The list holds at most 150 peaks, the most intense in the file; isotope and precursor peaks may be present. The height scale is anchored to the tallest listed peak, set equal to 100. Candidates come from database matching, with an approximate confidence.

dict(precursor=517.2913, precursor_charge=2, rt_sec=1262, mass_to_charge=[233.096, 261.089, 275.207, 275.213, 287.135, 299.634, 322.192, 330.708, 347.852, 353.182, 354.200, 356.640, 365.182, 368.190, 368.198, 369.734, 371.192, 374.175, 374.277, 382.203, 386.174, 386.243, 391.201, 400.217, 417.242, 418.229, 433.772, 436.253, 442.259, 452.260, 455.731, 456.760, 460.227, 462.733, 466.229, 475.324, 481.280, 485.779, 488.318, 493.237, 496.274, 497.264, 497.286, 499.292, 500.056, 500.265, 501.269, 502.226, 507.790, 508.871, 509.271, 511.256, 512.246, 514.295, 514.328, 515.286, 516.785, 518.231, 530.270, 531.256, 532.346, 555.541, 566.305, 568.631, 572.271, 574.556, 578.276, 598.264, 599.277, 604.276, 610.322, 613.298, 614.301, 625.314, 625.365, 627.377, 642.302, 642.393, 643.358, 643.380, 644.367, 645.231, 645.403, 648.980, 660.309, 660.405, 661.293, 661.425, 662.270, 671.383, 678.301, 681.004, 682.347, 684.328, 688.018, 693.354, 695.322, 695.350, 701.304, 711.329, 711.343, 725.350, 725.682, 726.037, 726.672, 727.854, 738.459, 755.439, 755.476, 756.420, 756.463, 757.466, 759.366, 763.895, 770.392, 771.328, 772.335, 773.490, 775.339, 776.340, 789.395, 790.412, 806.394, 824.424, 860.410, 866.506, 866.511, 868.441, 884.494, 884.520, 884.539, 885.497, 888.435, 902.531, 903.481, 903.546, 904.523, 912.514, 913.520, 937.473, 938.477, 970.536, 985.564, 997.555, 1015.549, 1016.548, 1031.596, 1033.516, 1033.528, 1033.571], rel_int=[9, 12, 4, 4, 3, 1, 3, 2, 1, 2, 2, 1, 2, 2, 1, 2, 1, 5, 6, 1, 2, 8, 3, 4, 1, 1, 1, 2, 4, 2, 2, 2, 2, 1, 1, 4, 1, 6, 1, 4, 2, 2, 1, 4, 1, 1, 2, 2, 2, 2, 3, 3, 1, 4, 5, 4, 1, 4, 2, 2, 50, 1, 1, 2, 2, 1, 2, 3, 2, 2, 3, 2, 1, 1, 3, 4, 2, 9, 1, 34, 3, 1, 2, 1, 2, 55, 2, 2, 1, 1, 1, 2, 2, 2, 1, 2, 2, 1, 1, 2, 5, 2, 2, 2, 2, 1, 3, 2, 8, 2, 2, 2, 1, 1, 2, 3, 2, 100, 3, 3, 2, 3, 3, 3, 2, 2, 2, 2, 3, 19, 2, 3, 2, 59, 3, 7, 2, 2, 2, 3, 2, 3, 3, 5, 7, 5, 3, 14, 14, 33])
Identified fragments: y2 +KK (275.207), y3 +V (374.277), y4 +T (475.324), y5 +G (532.346), y6 +Q (660.405), y6++ (330.708), y7 +L (773.490), y8 +E (902.531), b2 +ME (261.089), b3 +L (374.175), b6 +QGT (660.309), b7 +V (759.366), y6-H2O (642.393), y6-NH3 (643.380), y6-NH3++ (322.192), y7-H2O (755.476), y7-NH3 (756.463), y8-H2O (884.520), a2 (233.096), precursor (1033.571), int QGT (287.135), int ELQ-H2O (353.182), int ELQ (371.192), int GTVK (386.243), int LQGT (400.217), y7-NH3 13C (757.466)
Candidate sequences:
1. MELQGTVKK - 99%
Mods: none | Molecular formula: C44H80N12O14S | Calculated monoisotopic mass: 1032.5638 Da | Error: +4.1 ppm | Bonds covered: 7 of 8 | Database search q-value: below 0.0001 | Measured neutral mass: 1032.568 Da

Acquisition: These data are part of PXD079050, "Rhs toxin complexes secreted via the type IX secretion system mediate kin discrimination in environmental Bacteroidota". Derived from Chryseobacterium nematophagum. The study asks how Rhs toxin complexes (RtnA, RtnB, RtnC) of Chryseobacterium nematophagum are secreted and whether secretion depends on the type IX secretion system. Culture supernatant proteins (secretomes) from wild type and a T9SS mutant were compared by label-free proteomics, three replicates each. Sample conditions: material: culture supernatant (secreted proteins); time: overnight culture; extract: TCA precipitation. Proteins were cut into peptides with trypsin. Acquisition instrument: timsTOF HT.